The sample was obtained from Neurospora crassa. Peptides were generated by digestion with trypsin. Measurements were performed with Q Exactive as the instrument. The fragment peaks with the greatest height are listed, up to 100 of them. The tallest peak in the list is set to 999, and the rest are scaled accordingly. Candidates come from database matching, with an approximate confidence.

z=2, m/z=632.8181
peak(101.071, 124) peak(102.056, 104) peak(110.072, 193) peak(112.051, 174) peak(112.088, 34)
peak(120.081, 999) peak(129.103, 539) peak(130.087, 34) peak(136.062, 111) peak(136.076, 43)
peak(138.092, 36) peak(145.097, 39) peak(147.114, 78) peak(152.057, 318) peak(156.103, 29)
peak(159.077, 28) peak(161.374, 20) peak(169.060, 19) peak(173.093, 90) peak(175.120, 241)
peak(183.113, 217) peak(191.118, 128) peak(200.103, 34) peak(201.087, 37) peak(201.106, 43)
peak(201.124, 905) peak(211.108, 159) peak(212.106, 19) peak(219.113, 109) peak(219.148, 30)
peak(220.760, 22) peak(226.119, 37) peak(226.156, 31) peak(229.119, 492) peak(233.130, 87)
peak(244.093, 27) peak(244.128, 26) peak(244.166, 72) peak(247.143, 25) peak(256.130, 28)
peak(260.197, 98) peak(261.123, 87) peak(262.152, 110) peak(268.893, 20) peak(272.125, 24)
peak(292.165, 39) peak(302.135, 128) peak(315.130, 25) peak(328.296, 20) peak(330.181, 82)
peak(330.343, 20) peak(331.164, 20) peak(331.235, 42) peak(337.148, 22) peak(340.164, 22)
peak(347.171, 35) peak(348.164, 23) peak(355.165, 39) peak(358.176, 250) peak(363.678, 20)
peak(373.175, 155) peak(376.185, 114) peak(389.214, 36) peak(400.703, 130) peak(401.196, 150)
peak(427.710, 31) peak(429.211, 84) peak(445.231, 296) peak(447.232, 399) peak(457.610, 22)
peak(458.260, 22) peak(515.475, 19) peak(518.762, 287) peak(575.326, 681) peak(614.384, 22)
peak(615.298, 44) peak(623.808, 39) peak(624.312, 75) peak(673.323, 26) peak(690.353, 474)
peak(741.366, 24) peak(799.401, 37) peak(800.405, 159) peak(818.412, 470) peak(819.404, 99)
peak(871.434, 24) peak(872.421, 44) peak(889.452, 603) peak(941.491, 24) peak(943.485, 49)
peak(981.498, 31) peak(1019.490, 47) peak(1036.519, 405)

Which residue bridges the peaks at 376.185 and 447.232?
The two peaks differ by 71.047; this matches alanine (A), residue mass 71.037.

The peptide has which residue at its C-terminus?
Arginine [R].

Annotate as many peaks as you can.
120.081  immonium F
201.124  a2
575.326  y5
889.452  y8
229.119  b2
690.353  y6
818.412  b7
1036.519  y9
447.232  b4
445.231  y8(2+)
518.762  y9(2+)
358.176  b3-H2O
175.120  y1
211.108  b2-H2O
800.405  b7-H2O
401.196  b7-NH3(2+)
400.703  b7-H2O(2+)
191.118  int(FA-CO)
101.071  immonium Q
376.185  b3
262.152  y2
219.113  int(FA)
102.056  a1
429.211  b4-H2O
624.312  p-NH3(2+)
1019.490  y9-NH3
872.421  y8-NH3
623.808  p-H2O(2+)
347.171  int(FAQ)
112.088  immonium R-NH3
200.103  int(AQ)
219.148  int(VF-CO)
244.093  int(QD)
673.323  y6-NH3
244.128  int(DK)
247.143  int(VF)
315.130  int(AQD)
871.434  y8-H2O

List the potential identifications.
EVFAQDKGQSR, probability 99%

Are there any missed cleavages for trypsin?
The missed-cleavage count is 1, with no cut after K7.

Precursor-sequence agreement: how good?
Expected m/z 632.8177; deviation +0.7 ppm.

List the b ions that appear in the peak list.
b2, b3, b4 and b7.